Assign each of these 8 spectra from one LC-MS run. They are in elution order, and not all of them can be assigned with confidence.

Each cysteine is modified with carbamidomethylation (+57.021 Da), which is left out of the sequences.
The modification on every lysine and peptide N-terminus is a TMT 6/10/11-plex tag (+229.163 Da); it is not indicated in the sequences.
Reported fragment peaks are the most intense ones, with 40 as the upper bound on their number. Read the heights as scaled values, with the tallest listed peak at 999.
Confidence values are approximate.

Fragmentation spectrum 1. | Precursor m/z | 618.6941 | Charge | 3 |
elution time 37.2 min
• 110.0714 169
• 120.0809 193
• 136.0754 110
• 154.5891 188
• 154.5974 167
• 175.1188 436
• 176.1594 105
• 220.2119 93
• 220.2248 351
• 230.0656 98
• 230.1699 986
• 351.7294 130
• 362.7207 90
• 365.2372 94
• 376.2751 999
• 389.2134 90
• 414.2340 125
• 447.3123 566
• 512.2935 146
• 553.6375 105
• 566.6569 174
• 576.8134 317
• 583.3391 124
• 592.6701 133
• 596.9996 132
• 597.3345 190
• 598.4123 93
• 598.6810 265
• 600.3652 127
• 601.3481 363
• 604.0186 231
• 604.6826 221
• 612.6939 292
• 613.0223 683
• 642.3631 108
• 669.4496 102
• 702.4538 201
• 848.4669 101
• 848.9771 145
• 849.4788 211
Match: no reliable match

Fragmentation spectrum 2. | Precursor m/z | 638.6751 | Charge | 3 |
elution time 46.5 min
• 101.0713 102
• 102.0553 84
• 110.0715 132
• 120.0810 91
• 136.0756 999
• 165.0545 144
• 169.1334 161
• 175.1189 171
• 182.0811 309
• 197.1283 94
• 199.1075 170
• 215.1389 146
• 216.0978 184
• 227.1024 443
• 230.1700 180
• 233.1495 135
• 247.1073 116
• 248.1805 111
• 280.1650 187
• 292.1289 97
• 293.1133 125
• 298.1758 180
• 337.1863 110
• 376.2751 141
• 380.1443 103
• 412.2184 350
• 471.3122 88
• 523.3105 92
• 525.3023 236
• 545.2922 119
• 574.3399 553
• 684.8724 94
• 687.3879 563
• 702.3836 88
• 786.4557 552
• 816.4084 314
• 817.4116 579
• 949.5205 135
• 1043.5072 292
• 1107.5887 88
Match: LQSEVYTGPVTISQY
Match probability: 90%
Annotated peaks:
  136.0756 imm. Y
  687.3879 b4
  786.4557 b5
  182.0811 y1
  280.1650 internal PVT-H2O
  230.1700 tag ion
  298.1758 internal PVT
  949.5205 b6
  293.1133 y2-NH3
  380.1443 y3-NH3
  101.0713 imm. Q
  292.1289 y2-H2O
  1107.5887 b8
  471.3122 b2
  102.0553 imm. E

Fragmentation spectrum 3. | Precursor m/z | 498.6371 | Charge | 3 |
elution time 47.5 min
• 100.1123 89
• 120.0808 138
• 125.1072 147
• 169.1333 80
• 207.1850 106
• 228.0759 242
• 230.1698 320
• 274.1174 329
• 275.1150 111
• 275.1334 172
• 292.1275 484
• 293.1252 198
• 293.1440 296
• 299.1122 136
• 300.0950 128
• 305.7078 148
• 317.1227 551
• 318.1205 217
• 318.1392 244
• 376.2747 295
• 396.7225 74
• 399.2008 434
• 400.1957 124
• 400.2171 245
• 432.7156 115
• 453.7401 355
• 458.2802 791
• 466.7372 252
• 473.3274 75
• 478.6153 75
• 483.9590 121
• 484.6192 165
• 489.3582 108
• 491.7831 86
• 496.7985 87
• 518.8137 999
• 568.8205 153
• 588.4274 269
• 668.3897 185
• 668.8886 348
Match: IDITPDVLK + a sodium ion in place of a proton (+21.982 Da) (site open)
Match probability: 90%
Annotated peaks:
  518.8137 y7 2+
  458.2802 b2
  230.1698 tag ion
  376.2747 y1
  588.4274 y3
  489.3582 y2

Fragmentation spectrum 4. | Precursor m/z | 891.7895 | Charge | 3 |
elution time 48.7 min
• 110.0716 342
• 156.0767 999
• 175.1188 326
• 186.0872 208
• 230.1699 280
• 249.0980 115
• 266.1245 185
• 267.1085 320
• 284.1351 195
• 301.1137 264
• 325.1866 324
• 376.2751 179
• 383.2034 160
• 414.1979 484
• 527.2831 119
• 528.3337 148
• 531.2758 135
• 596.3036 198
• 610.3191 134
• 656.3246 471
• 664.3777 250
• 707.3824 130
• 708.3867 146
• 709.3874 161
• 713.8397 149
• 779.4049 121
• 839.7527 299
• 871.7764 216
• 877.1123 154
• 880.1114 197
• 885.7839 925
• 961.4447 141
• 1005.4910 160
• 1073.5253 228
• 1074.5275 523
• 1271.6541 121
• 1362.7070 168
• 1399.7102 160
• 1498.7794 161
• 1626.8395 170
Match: NLAPGLSTLEDFNRDDFTVAAR, carrying a sodium ion in place of a proton (+21.982 Da) at an undetermined site
Match probability: 40%
Not ruled out: other (prob. 60%)
Annotated peaks:
  885.7839 precursor-H2O 3+
  656.3246 y11 2+
  175.1188 y1
  230.1699 tag ion
  664.3777 y6
  1362.7070 b11
  1005.4910 b16 2+
  713.8397 y12 2+
  528.3337 b3
  779.4049 y7

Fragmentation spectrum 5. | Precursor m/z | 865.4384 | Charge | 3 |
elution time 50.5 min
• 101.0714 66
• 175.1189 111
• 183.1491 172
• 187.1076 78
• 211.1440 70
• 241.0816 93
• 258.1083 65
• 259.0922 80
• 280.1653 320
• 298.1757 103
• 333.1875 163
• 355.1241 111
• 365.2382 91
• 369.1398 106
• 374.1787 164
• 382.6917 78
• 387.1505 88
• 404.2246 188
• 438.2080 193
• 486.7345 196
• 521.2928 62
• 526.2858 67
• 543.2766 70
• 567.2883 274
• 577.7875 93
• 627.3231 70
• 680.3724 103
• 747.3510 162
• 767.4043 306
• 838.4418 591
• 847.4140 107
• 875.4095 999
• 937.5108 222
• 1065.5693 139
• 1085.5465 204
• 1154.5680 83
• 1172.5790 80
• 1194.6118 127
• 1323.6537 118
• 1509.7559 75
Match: Q[Ammonia-loss]DQYQPLSVEEQVASLYAGTR
Match probability: 35%
Not ruled out: QDQ[Ammonia-loss]YQPLSVEEQVASLYAGTR (prob. 35%); other (prob. 30%)
Same sequence; the site is what is uncertain.
Annotated peaks for the leading candidate:
  875.4095 b5
  838.4418 y8
  280.1653 internal PLS-H2O
  767.4043 y7
  567.2883 y5
  937.5108 y9
  1085.5465 b7
  404.2246 y4
  183.1491 internal PL-CO
  333.1875 y3
  747.3510 b4
  1065.5693 y10
  1194.6118 y11
  1323.6537 y12
  175.1189 y1
  847.4140 a5
  369.1398 internal EEQ-H2O
  298.1757 internal PLS
  680.3724 y6
  241.0816 internal EE-H2O
  387.1505 internal EEQ
  1154.5680 b8-H2O
  259.0922 internal EE
  1172.5790 b8
  187.1076 internal SV
  1509.7559 y14
  211.1440 internal PL
  526.2858 internal PLSVE
  101.0714 imm. Q
  258.1083 internal EQ

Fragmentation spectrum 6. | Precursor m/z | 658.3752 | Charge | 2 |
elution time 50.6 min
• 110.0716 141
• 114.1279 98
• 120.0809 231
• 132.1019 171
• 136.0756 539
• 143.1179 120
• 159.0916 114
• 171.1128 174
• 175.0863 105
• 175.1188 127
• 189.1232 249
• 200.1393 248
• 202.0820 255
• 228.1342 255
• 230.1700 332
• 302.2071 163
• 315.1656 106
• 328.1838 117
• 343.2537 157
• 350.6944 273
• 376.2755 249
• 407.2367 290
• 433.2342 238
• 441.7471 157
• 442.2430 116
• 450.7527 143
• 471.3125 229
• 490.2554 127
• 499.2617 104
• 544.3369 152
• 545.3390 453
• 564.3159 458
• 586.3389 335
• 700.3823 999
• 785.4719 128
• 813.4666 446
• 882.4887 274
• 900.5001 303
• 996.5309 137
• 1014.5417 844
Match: LQDNLSNLGL
Match probability: 99%
Annotated peaks:
  700.3823 b4
  1014.5417 b7
  813.4666 b5
  586.3389 b3
  230.1700 tag ion
  900.5001 b6
  882.4887 b6-H2O
  228.1342 internal NL
  202.0820 internal SN
  189.1232 y2
  200.1393 internal NL-CO
  471.3125 b2
  171.1128 y2-H2O
  132.1019 y1
  302.2071 y3
  343.2537 b1
  996.5309 b7-H2O
  785.4719 a5
  315.1656 internal NLS

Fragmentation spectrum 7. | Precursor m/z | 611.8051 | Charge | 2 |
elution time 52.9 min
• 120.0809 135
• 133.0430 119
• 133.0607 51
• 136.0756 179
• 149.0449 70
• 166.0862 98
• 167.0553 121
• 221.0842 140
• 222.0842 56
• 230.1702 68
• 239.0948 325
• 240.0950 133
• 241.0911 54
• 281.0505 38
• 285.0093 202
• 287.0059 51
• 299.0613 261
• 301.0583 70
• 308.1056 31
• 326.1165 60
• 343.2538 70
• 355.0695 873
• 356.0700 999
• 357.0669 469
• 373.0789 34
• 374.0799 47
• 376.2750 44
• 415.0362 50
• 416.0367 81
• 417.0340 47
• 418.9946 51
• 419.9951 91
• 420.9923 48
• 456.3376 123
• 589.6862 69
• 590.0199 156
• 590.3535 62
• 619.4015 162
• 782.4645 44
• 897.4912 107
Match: ILYYDCF
Match probability: 85%
Not ruled out: other (prob. 15%)
Annotated peaks:
  136.0756 imm. Y
  619.4015 b3
  120.0809 imm. F
  456.3376 b2
  133.0430 imm. C(cam)
  897.4912 b5
  166.0862 y1
  343.2538 b1
  230.1702 tag ion
  326.1165 y2
  782.4645 b4
  308.1056 y2-H2O

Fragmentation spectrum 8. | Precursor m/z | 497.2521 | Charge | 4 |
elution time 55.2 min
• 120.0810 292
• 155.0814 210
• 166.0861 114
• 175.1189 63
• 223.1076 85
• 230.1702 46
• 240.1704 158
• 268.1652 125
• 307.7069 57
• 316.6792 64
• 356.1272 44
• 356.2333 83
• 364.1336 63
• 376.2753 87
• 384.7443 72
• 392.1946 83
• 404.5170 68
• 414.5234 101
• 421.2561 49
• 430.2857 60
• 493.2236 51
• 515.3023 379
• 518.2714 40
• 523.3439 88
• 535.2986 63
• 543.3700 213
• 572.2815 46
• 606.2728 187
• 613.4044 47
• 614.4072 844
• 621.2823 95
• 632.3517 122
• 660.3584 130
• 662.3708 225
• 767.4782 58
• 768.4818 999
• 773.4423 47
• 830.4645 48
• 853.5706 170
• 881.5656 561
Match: AVDFLPESDIPNVFR, carrying a calcium ion in place of two protons (+37.947 Da) at an undetermined site
Match probability: 90%
Annotated peaks:
  515.3023 b3
  120.0810 imm. F
  662.3708 b4
  606.2728 y10 2+
  632.3517 y5
  316.6792 y5 2+
  535.2986 y4
  175.1189 y1
  493.2236 y8 2+
  421.2561 y3
  230.1702 tag ion
  518.2714 y4-NH3

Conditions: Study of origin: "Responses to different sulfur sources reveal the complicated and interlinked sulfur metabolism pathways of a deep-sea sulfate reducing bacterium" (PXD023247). Derived from Oceanidesulfovibrio marinus. Sample details: run type: fraction series; strain: CS1; material: cells. The peptides result from digestion with trypsin. Instrument and fragmentation method: Q Exactive Plus, HCD.